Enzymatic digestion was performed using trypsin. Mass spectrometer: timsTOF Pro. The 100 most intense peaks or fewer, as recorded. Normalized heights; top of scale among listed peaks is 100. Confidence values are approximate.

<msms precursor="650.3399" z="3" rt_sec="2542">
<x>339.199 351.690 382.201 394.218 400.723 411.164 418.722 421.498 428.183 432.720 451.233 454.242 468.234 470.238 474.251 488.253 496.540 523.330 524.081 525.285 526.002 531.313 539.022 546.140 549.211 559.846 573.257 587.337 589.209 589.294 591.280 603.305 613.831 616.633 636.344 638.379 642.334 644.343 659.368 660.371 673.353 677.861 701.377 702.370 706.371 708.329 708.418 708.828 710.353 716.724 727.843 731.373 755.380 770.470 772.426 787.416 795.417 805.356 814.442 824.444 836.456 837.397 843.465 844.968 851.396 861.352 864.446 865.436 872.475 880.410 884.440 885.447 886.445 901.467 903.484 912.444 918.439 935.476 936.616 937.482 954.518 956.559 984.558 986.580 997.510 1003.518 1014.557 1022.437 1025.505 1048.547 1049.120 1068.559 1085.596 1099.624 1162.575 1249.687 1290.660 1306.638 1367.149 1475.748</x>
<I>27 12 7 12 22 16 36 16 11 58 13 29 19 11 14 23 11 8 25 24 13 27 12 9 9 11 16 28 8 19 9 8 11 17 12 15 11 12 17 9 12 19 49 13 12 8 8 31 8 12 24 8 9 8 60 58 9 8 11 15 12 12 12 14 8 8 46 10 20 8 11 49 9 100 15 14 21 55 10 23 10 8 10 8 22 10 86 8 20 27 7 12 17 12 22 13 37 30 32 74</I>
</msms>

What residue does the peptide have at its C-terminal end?
That is lysine (K).

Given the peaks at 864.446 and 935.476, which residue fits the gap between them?
The separation is 71.030, consistent with alanine (A) at residue mass 71.037.

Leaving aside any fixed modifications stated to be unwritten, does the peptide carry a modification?
Yes, namely oxidation on M3.

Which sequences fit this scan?
VRM(ox)AINYAINQQGIVDK
Confidence: firm

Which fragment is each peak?
394.218 (y7^2+), 432.720 (b7^2+), 451.233 (y8^2+), 468.234 (b8^2+), 474.251 (b4), 531.313 (y5), 587.337 (b5), 642.334 (y6-NH3), 644.343 (prec-H2O^3+), 659.368 (y6), 660.371 (y6 isotope), 673.353 (y12-NH3^2+), 701.377 (b6), 787.416 (y7), 864.446 (b7), 884.440 (y8-NH3), 901.467 (y8), 918.439 (b8-NH3), 935.476 (b8), 984.558 (b9-CH4SO), 997.510 (y9-NH3), 1014.557 (y9), 1048.547 (b9), 1068.559 (y10-NH3), 1085.596 (y10), 1290.660 (b11), 1475.748 (b13)

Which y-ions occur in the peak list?
y5, y6, y7, y8, y9 and y10.